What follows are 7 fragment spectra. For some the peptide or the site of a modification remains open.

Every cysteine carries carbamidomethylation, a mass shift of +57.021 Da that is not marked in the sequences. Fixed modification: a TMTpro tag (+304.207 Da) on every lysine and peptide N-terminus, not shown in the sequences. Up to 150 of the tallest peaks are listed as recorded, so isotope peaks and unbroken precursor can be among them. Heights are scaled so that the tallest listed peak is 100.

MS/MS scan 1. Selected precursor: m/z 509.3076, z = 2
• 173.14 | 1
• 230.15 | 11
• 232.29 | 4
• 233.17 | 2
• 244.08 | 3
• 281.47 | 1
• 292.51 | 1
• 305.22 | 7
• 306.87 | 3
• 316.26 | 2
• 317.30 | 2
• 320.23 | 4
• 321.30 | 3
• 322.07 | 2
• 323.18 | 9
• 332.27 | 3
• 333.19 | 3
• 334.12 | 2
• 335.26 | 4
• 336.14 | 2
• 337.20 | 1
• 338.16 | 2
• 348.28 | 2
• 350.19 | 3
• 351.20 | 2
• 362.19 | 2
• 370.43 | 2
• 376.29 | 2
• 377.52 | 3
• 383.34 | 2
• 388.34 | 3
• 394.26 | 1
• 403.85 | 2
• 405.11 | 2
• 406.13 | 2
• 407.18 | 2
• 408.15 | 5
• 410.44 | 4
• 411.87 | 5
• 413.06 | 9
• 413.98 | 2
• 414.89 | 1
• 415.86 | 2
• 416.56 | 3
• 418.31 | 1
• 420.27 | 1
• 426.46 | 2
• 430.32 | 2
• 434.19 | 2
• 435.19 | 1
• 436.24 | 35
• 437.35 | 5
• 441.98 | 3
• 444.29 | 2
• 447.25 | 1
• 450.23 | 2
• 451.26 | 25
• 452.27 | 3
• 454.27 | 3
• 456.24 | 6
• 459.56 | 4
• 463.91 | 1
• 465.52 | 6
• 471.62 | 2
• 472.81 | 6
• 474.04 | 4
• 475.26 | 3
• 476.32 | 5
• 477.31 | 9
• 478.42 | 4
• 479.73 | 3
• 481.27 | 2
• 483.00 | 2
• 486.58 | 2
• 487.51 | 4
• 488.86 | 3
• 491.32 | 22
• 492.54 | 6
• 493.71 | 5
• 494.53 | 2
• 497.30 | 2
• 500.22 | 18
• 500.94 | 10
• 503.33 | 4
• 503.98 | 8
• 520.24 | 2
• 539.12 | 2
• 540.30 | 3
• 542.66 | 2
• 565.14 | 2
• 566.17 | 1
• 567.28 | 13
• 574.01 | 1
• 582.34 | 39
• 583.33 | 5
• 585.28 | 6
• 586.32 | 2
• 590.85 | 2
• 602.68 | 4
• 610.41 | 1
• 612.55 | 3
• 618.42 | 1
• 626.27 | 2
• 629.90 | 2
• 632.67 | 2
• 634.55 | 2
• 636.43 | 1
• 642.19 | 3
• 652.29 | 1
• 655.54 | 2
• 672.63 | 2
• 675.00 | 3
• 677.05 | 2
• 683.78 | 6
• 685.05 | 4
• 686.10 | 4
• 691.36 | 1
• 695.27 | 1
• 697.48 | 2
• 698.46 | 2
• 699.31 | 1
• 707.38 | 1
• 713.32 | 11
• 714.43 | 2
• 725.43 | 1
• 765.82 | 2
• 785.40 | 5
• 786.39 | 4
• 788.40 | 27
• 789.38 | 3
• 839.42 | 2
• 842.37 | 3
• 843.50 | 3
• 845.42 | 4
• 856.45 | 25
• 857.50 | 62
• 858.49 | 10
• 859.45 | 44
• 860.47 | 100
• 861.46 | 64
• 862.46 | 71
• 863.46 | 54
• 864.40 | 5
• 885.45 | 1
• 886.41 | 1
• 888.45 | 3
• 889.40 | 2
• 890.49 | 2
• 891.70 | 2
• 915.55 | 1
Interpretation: unidentified

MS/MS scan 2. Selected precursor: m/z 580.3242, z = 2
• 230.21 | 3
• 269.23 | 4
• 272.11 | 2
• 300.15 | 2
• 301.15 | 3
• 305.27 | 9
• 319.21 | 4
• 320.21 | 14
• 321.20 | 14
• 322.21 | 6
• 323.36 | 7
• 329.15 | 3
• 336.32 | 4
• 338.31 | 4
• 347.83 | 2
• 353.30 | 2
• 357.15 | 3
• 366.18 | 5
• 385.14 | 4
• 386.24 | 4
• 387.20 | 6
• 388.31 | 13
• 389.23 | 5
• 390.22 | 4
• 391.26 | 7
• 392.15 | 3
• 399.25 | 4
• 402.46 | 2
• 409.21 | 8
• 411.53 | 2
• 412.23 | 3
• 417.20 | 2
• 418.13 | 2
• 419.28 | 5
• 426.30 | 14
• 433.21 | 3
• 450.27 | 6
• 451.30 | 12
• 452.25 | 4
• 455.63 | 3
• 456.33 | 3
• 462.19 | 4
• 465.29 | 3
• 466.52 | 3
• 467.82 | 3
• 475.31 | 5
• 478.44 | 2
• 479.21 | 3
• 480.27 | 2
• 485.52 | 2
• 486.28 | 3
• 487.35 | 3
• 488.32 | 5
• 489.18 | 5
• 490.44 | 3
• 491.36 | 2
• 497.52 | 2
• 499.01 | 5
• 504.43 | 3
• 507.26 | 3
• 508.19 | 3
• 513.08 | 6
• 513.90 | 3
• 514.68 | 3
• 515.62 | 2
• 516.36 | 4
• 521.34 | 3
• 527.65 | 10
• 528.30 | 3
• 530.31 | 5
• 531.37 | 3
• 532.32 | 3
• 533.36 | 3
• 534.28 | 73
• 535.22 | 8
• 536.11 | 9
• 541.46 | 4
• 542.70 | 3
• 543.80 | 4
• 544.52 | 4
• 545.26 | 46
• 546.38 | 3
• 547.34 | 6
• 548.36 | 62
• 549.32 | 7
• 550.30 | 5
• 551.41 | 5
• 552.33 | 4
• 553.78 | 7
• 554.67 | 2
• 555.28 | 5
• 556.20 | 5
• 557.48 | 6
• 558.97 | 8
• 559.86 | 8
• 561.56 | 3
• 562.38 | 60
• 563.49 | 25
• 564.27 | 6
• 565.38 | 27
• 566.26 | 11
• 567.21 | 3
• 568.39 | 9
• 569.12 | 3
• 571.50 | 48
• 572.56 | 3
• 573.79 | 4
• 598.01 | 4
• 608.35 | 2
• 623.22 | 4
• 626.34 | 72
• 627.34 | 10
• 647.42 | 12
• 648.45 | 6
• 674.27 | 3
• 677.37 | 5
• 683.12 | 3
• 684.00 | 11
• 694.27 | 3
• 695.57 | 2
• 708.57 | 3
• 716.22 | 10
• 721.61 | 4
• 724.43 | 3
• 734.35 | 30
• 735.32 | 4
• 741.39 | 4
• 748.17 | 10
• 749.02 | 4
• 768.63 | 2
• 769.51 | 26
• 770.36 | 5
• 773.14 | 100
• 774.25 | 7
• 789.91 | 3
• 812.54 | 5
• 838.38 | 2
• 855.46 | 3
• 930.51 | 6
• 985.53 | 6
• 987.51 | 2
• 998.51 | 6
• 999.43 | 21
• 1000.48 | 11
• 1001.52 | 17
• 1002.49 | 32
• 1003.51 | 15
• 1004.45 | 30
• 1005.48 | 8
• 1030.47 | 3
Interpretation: NDISPPGR
Match confidence: tentative, 50%
Lower-ranked matches: none in contention
Matched peaks: 329.15 -> y3; 426.30 -> y4; 626.34 -> y6; 741.39 -> y7; 419.28 -> b1; 534.28 -> b2; 647.42 -> b3; 734.35 -> b4; 985.53 -> b7; 409.21 -> y4-NH3; 608.35 -> y6-H2O; 391.26 -> a1; 571.50 -> p-H2O(2+); 535.22 -> b2 isotope; 627.34 -> y6 isotope; 648.45 -> b3 isotope; 735.32 -> b4 isotope

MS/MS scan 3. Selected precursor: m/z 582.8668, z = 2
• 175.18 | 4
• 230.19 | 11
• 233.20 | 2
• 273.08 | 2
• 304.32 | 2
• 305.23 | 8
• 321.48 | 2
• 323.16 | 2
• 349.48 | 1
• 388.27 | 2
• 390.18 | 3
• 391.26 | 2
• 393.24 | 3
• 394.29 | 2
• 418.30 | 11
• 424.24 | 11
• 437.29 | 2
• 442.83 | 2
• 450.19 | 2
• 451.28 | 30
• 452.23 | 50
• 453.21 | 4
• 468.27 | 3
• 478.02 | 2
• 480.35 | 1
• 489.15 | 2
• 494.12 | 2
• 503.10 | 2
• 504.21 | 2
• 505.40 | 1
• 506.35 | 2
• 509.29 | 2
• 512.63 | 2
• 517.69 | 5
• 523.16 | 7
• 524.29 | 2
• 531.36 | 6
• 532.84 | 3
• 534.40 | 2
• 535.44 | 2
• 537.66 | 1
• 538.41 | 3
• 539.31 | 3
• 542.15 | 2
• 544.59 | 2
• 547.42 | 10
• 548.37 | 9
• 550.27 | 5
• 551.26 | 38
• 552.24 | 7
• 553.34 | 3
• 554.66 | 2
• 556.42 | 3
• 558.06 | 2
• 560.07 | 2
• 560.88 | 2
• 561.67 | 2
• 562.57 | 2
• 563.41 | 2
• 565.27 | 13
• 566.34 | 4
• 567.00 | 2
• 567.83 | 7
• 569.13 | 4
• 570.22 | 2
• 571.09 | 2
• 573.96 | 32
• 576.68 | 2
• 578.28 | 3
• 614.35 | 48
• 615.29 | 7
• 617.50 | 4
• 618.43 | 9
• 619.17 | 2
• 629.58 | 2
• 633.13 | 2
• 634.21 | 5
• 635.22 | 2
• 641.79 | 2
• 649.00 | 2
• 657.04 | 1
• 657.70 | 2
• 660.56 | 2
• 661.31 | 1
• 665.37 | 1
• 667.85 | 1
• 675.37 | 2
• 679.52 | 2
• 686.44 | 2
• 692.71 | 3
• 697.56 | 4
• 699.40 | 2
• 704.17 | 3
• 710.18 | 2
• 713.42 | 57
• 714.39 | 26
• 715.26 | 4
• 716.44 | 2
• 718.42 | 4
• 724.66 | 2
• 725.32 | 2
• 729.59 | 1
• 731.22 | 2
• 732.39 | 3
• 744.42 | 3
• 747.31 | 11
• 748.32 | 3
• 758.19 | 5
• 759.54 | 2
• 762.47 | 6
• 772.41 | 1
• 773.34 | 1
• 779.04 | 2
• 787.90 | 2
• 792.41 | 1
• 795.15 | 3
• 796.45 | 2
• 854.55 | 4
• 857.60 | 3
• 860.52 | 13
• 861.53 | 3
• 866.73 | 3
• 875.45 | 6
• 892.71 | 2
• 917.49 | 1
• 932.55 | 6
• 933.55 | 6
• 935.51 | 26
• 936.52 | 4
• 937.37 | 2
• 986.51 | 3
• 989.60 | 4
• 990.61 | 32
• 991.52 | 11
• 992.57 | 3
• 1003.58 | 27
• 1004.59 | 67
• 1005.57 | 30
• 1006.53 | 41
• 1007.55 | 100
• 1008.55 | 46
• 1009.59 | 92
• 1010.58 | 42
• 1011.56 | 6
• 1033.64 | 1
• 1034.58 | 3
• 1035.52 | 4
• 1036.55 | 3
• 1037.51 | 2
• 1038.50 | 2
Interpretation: no peptide assigned

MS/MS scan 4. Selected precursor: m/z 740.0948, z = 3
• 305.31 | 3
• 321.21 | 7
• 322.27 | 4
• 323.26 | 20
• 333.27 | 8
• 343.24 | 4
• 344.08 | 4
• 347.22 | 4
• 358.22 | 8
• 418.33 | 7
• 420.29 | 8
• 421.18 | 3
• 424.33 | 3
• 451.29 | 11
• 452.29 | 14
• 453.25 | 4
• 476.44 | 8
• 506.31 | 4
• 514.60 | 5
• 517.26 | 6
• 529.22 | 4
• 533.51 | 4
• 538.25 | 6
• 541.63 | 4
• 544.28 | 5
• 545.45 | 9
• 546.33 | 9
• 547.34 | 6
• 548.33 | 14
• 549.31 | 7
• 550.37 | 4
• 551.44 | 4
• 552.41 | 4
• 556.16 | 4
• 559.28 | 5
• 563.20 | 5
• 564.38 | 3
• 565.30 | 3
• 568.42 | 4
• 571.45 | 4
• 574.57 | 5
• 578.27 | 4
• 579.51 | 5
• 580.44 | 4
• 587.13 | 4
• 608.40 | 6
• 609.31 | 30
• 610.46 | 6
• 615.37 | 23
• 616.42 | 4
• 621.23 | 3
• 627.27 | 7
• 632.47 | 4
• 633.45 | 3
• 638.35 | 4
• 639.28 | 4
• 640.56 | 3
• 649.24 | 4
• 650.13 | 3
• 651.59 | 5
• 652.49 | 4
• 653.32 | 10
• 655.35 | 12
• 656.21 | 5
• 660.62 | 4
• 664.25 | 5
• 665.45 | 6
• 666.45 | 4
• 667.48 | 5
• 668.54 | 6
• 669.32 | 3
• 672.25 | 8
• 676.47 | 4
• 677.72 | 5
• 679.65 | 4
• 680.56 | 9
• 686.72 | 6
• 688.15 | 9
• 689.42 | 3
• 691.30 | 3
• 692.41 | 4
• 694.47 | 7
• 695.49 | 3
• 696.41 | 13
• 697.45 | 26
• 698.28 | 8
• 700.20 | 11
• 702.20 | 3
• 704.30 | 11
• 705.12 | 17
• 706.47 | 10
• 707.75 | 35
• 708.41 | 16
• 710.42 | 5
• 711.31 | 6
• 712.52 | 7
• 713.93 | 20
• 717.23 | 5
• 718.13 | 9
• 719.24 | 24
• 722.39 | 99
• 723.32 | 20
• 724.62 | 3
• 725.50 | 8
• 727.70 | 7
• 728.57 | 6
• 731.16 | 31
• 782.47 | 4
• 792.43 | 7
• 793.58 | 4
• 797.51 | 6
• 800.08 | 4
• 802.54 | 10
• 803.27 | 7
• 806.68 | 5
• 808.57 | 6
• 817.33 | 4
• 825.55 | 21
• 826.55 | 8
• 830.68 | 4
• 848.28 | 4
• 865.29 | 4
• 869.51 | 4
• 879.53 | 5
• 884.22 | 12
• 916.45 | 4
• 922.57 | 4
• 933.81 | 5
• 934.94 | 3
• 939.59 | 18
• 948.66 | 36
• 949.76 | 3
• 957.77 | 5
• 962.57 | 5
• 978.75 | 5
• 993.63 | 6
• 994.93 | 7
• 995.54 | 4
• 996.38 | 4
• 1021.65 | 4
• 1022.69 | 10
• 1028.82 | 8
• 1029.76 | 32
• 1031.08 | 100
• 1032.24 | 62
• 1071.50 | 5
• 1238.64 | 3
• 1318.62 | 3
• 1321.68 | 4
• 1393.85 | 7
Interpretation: no peptide assigned

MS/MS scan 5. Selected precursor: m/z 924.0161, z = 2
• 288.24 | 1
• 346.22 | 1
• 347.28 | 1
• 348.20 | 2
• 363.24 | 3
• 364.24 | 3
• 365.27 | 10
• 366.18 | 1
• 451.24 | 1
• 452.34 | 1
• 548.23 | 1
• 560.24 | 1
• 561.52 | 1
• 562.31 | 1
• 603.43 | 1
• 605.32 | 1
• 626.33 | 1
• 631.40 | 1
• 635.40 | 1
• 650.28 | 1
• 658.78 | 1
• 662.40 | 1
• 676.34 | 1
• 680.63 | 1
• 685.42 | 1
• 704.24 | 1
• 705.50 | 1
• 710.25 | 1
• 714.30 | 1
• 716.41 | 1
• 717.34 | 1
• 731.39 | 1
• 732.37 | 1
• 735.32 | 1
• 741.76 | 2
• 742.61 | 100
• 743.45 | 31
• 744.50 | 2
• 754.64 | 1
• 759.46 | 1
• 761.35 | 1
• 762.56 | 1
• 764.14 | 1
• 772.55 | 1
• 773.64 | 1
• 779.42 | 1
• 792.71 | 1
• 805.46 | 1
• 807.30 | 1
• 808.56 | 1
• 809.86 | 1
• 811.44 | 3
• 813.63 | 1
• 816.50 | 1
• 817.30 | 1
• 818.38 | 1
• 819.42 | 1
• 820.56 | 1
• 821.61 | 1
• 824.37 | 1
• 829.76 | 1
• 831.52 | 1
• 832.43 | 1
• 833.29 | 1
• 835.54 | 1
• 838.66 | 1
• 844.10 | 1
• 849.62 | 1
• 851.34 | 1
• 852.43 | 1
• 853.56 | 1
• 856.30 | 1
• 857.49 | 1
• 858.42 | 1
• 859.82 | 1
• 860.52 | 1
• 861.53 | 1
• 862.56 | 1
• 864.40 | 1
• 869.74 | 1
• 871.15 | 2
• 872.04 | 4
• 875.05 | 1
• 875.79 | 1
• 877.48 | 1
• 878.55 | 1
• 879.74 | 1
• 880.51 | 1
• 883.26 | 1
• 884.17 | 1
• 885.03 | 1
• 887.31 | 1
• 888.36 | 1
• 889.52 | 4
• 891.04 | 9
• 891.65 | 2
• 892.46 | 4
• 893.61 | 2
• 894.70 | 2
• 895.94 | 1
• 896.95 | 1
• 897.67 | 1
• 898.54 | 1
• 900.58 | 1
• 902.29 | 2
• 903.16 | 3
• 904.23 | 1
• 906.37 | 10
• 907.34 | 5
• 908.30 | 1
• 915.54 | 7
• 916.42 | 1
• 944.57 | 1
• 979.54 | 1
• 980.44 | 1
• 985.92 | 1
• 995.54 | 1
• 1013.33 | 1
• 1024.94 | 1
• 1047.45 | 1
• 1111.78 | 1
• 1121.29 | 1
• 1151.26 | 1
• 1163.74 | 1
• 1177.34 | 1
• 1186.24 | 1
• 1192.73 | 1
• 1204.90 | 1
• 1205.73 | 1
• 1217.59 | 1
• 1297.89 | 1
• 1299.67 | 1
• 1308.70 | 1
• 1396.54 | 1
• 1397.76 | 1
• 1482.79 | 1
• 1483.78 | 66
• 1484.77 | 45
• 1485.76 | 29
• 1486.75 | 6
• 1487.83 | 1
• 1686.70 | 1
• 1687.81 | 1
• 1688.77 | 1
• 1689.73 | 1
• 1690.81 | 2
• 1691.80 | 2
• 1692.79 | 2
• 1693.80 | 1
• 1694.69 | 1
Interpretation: unidentified

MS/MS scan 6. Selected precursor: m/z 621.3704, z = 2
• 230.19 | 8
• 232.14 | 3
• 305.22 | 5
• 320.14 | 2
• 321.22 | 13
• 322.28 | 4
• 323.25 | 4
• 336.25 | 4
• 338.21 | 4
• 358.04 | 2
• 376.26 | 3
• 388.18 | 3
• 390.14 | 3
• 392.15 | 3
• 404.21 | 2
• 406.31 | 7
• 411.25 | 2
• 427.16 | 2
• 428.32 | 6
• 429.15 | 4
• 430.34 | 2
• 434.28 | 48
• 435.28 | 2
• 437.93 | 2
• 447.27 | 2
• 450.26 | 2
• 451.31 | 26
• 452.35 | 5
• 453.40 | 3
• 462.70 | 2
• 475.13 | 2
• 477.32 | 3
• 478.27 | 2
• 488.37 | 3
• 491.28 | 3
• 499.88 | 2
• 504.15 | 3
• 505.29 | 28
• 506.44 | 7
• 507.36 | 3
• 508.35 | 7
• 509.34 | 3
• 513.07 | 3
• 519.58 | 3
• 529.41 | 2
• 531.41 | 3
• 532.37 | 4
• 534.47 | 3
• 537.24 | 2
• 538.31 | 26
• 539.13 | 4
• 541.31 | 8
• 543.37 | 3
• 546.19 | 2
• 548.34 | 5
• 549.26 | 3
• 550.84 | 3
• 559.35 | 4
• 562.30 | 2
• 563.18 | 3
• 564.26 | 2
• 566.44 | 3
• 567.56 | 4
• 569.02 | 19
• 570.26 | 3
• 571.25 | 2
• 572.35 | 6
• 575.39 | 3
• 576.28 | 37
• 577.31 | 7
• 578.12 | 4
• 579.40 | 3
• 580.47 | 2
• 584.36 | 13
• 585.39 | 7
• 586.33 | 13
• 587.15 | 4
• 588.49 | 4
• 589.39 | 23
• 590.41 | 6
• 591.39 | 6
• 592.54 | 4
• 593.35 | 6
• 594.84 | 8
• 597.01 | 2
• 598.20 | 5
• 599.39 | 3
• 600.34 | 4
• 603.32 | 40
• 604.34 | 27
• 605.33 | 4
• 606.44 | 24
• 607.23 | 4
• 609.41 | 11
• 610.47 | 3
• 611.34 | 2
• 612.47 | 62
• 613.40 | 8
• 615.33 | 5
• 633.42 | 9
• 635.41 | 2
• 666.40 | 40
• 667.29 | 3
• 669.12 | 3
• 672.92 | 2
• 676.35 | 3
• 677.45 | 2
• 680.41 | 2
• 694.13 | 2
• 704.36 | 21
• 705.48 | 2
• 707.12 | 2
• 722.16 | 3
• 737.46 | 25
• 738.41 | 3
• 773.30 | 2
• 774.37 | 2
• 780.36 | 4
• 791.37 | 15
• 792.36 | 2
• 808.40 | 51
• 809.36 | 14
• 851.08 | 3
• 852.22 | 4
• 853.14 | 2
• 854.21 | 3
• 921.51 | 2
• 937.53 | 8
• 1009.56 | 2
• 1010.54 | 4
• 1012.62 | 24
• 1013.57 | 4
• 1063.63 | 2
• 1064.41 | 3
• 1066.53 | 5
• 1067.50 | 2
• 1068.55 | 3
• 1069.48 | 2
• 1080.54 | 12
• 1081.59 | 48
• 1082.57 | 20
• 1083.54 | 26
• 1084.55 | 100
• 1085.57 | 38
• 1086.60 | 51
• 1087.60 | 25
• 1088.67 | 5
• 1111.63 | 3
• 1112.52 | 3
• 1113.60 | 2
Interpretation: EAAGASK
Match confidence: good, 90%
Lower-ranked matches: none in contention
PTMs: only the fixed ones | Precursor mass error: -0.8 ppm | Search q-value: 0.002 | Protein match: Inner centromere protein (INCENP, Q9NQS7)
Matched peaks: 451.31 -> y1; 538.31 -> y2; 609.41 -> y3; 666.40 -> y4; 737.46 -> y5; 808.40 -> y6; 434.28 -> b1; 505.29 -> b2; 576.28 -> b3; 633.42 -> b4; 704.36 -> b5; 791.37 -> b6; 615.33 -> b4-H2O; 406.31 -> a1; 477.32 -> a2; 548.34 -> a3; 612.47 -> p-H2O(2+); 435.28 -> b1 isotope; 452.35 -> y1 isotope; 506.44 -> b2 isotope; 539.13 -> y2 isotope; 577.31 -> b3 isotope; 610.47 -> y3 isotope; 667.29 -> y4 isotope; 705.48 -> b5 isotope; 738.41 -> y5 isotope; 792.36 -> b6 isotope; 809.36 -> y6 isotope

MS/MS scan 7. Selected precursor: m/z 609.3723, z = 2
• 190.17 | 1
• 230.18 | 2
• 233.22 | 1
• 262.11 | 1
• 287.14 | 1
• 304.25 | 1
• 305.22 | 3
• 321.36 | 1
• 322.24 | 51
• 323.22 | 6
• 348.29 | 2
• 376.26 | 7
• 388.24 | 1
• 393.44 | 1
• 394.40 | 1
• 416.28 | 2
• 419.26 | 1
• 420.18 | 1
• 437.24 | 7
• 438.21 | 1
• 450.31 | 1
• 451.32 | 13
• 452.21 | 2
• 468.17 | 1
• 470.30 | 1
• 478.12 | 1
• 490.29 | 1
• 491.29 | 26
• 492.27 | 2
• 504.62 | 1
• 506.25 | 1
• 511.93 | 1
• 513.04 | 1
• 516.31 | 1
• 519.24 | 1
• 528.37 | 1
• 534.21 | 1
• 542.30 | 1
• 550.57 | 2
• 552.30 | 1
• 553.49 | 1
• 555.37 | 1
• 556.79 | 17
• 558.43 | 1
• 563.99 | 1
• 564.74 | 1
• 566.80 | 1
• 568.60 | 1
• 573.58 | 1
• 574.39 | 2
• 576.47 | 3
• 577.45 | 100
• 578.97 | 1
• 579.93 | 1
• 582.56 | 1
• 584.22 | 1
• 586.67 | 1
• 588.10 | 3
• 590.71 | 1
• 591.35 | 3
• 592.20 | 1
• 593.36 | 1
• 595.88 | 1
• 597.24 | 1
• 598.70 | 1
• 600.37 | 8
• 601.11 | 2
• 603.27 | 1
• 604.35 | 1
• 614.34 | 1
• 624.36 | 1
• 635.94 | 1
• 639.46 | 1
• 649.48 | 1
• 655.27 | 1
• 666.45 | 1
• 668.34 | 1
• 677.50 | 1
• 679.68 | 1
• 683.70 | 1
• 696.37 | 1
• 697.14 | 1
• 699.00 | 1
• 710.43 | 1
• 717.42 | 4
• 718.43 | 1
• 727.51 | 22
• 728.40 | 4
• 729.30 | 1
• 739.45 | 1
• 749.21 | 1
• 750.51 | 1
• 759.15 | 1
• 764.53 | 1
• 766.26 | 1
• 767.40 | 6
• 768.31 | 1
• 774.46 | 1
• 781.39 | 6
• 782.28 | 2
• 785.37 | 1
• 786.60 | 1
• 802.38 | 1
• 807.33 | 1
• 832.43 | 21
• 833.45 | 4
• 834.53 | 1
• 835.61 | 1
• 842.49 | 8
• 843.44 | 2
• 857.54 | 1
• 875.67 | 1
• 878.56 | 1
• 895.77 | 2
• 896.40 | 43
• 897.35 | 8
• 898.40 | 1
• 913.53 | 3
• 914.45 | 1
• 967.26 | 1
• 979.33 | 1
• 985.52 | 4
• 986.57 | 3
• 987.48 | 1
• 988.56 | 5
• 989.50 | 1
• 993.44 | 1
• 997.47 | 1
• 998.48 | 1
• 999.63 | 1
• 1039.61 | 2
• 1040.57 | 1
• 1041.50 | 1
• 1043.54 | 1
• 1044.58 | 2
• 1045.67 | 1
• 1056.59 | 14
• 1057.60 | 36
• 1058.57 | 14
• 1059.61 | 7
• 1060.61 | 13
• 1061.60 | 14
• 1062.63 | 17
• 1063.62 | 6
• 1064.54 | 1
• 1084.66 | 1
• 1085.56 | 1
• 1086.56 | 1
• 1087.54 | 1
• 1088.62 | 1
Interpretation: not identified

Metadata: This sample is of Homo sapiens origin. Sample details: strain: HEK293; material: streptavidin pulldown of cell lysate; extract: biotinylated proteins (BASU proximity labelling, streptavidin enrichment); mixed conditions: ZIKV sfRNA-BoxB or control RNA motif, Zika virus or mock infection. The peptides come from proteins digested with trypsin. For these measurements the instrument was Q Exactive HF and fragmentation was done by CID. Low-resolution MS/MS; allow 0.5 m/z on fragment masses.